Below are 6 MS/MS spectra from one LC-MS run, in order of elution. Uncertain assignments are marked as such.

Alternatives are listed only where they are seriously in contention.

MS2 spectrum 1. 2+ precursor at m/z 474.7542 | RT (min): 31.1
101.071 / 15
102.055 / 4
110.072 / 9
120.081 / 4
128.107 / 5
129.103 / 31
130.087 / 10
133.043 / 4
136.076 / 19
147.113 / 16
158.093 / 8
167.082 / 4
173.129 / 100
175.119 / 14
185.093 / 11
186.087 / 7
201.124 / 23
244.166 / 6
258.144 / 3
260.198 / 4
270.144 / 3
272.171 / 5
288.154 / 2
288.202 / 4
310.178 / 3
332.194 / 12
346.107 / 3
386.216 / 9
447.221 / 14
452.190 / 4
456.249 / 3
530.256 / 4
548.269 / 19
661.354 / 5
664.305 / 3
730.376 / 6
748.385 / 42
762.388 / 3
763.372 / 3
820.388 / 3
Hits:
1. TVSITN[Deamidated]GQK (0.99)
Precursor error: +1.5 ppm
Intensity explained: 72%
Precursor neutral mass: 947.494 Da
Order taken from the database: T1-V2, G7-Q8
Peak identities: 101.07 (imm. Q), 129.10 (y1-H2O), 130.09 (y1-NH3), 147.11 (y1), 158.09 (int GQ-CO), 173.13 (a2), 186.09 (int GQ), 201.12 (b2), 258.14 (y2-NH3), 270.14 (b3-H2O), 288.15 (b3), 332.19 (y3), 447.22 (y4), 530.26 (y5-H2O), 548.27 (y5), 661.35 (y6), 730.38 (y7-H2O), 748.39 (y7)

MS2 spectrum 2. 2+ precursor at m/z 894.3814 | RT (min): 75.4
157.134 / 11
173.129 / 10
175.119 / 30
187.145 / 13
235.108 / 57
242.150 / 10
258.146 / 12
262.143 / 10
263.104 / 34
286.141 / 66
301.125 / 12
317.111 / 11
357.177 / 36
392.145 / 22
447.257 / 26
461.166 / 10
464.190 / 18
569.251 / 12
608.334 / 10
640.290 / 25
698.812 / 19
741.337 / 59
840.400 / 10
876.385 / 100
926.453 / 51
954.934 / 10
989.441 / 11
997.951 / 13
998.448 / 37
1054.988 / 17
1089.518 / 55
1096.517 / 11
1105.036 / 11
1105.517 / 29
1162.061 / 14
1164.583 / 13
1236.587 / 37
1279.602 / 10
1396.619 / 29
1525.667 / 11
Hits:
1. DFEC[Carbamidomethyl]FYK[Carbamidomethyl]TAC[Carbamidomethyl]YAR (0.90)
Precursor error: +2.2 ppm
Intensity explained: 45%
Precursor neutral mass: 1786.748 Da
Order taken from the database: D1-F2, C10-A12
Peak identities: 175.12 (y1), 235.11 (a2), 263.10 (b2), 392.15 (b3), 569.25 (y4), 640.29 (y5), 698.81 (y10++), 741.34 (y6), 926.45 (y7), 1089.52 (y8), 1236.59 (y9), 1396.62 (y10), 1525.67 (y11)

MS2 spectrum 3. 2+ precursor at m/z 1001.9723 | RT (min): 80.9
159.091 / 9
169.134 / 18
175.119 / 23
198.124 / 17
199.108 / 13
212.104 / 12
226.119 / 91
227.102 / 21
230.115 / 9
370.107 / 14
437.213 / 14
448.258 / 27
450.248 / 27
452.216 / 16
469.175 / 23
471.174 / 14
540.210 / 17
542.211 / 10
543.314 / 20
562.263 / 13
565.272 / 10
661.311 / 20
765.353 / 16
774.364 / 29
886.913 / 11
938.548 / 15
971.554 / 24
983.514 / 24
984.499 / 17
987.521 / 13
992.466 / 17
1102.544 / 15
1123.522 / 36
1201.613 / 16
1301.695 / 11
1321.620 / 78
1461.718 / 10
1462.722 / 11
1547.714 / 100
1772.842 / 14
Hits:
1. QTPQPEPTPNFAEEFNR via the M+1 peak (0.90)
Intensity explained: 62%
Precursor neutral mass: 2001.930 Da (M+1 peak)
Order taken from the database: Q1-T2, P3-Q4, P5-E6, P7-T8, P9-F11, A12-E13, E14-N16
Peak identities: 175.12 (y1), 198.12 (int PQ-CO), 199.11 (int TP), 212.10 (b2-H2O), 226.12 (int PQ), 227.10 (int PE), 230.12 (b2), 437.21 (b4-H2O), 452.22 (int PQPE), 562.26 (y9++), 565.27 (y4), 661.31 (y11++), 765.35 (y6), 774.36 (y13++), 886.91 (y15++), 992.47 (precursor-H2O++), 1123.52 (y9), 1321.62 (y11), 1547.71 (y13), 1772.84 (y15)

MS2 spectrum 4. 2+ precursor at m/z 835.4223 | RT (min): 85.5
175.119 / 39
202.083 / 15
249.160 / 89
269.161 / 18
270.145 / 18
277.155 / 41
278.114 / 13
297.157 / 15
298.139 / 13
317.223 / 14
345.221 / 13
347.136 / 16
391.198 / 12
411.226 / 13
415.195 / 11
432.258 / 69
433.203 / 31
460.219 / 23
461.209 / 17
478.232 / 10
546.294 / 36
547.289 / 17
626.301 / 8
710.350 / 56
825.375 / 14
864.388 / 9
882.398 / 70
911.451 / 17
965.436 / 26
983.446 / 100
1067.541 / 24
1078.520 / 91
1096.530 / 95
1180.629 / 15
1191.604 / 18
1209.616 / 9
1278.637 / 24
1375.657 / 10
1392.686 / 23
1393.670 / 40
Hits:
1. GMGGSVLGVWVAHGEGR via the M+1 peak (0.70)
Precursor neutral mass: 1668.830 Da (M+1 peak)
Peak identities: 175.12 (y1), 626.30 (y6), 710.35 (b15-H2O++), 911.45 (y8), 1067.54 (y10), 1180.63 (y11)

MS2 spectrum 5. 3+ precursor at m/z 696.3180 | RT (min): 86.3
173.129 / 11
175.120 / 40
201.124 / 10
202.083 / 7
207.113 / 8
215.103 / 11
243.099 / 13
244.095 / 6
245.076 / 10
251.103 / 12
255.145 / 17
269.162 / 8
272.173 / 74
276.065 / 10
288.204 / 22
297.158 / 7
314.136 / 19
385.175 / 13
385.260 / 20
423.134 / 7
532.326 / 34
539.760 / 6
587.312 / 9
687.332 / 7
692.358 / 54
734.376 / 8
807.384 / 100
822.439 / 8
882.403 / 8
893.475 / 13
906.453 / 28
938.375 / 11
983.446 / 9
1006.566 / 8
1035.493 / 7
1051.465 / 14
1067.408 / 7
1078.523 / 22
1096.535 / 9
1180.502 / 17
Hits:
1. ISKEEFSDDEVDC[Carbamidomethyl]FIPR via the M+1 peak (0.99)
Intensity explained: 67%
Precursor neutral mass: 2085.932 Da (M+1 peak)
Order taken from the database: I1-S2, K3-F6, S7-D9
Peak identities: 173.13 (a2), 175.12 (y1), 201.12 (b2), 215.10 (int VD), 245.08 (int DE), 255.15 (y2-NH3), 272.17 (y2), 276.07 (int DC[Carbamidomethyl]), 385.26 (y3), 423.13 (int DC[Carbamidomethyl]F), 532.33 (y4), 692.36 (y5), 734.38 (b6), 807.38 (y6), 906.45 (y7), 1035.49 (y8), 1051.47 (b9), 1180.50 (b10)

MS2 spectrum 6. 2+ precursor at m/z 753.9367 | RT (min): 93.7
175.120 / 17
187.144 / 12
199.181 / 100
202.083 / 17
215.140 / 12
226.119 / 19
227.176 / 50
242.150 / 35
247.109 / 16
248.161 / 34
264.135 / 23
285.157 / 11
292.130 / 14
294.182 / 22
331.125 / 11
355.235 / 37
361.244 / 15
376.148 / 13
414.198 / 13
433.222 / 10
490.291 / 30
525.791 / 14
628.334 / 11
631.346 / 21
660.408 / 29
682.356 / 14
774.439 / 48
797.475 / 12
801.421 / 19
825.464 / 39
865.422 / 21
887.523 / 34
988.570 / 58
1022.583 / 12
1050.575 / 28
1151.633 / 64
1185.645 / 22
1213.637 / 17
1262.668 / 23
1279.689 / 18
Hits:
1. ILQYTLNGIEITK via the M+1 peak (0.99)
Intensity explained: 64%
Taxon: Bombyx mori
Precursor neutral mass: 1505.859 Da (M+1 peak)
Order taken from the database: N7-I9, T12-K13
Peak identities: 187.14 (int TL-CO), 199.18 (a2), 215.14 (int TL), 227.18 (b2), 242.15 (int LQ), 248.16 (y2), 264.14 (int QY-CO), 285.16 (int LNG), 292.13 (int QY), 355.24 (b3), 361.24 (y3), 414.20 (int NGIE), 490.29 (y4), 631.35 (y11-H2O++), 774.44 (y7), 887.52 (y8), 988.57 (y9), 1151.63 (y10), 1262.67 (y11-NH3), 1279.69 (y11)

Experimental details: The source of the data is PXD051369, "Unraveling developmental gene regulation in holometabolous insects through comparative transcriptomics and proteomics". The biological material was derived from Bombyx mori. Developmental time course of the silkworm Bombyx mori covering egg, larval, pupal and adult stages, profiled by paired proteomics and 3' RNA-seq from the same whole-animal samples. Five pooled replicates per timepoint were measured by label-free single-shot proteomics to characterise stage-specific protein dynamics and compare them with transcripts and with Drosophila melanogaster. The sample: material: whole animal; time: pupa, day 3 post-pupation; stage: pupa. The peptides come from proteins digested with trypsin. Instrument and fragmentation method: Orbitrap Exploris 480, HCD.